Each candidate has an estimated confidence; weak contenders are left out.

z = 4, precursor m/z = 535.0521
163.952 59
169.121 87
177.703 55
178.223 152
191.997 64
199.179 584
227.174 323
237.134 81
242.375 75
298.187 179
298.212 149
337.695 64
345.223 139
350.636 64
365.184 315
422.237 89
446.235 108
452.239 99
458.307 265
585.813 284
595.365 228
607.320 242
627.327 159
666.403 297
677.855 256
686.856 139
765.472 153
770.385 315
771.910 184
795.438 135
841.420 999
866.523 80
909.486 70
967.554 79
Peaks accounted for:
m/z 199.18: int(LL-CO)
m/z 227.17: int(LL)
m/z 365.18: b6++
m/z 666.40: y6
m/z 585.81: b11++
m/z 458.31: y4
m/z 677.86: b13-H2O++
m/z 595.37: y5
m/z 771.91: b15++
m/z 298.19: y5++
m/z 627.33: b12-H2O++
m/z 765.47: y7
m/z 686.86: b13++
m/z 345.22: y3
m/z 866.52: y8
m/z 967.55: y9
Candidates, best first:
* RRTAEDTGLAVTTVAHLLGR, 0.90
Elemental formula: C90H157N31O29; Theoretical neutral mass: 2136.1763 Da; Order taken from the database: R1-D6, T7-V11, L18-R20

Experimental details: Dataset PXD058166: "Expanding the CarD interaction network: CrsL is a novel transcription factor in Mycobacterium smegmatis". This one is from Mycolicibacterium smegmatis. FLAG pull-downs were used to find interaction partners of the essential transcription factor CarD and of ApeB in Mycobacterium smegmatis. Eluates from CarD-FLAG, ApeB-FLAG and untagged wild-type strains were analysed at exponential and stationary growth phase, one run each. Experimental condition: material: cells; genotype: CarD-FLAG; treatment: anhydrotetracycline induction; dose: 1 ng/mL anhydrotetracycline; time: exponential phase (6 h); medium: Middlebrook 7H9 with 0.2% glycerol and 0.05% Tween 80; extract: anti-FLAG immunoprecipitation eluate. The protease here was trypsin. These are HCD spectra acquired on Orbitrap Fusion Lumos.